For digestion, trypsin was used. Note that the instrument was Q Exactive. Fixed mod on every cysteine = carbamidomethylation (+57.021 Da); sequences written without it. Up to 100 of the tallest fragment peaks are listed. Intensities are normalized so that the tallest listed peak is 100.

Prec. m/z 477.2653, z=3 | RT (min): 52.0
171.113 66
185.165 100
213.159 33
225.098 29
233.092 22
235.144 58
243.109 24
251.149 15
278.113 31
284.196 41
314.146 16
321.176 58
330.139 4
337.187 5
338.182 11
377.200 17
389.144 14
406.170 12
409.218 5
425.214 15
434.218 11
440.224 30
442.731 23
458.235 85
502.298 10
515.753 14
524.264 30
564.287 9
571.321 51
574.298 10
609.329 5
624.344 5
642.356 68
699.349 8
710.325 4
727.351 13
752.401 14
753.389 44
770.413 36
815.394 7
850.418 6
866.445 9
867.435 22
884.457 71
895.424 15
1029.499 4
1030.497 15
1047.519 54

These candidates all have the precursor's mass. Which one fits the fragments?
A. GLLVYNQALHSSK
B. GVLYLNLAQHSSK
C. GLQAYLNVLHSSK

The answer is A. Matched b and y ions per candidate: 11 for A, 5 for B and 4 for C.

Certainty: 99%
Fragment annotation:
171.113  b2
185.165  LV-CO internal
213.159  LV internal
225.098  HS internal
243.109  NQ internal
251.149  LH internal
278.113  YN internal
284.196  b3
314.146  NQA internal
321.176  y3
338.182  LHS internal
377.200  y7-NH3++
406.170  YNQ internal
409.218  ALHS internal
425.214  LHSS internal
434.218  y8-NH3++
440.224  y4-H2O
442.731  y8++
458.235  y4
515.753  y9-NH3++
524.264  y9++
571.321  y5
624.344  y6-H2O
642.356  y6
752.401  y7-H2O
753.389  y7-NH3
770.413  y7
866.445  y8-H2O
867.435  y8-NH3
884.457  y8
1030.497  y9-NH3
1047.519  y9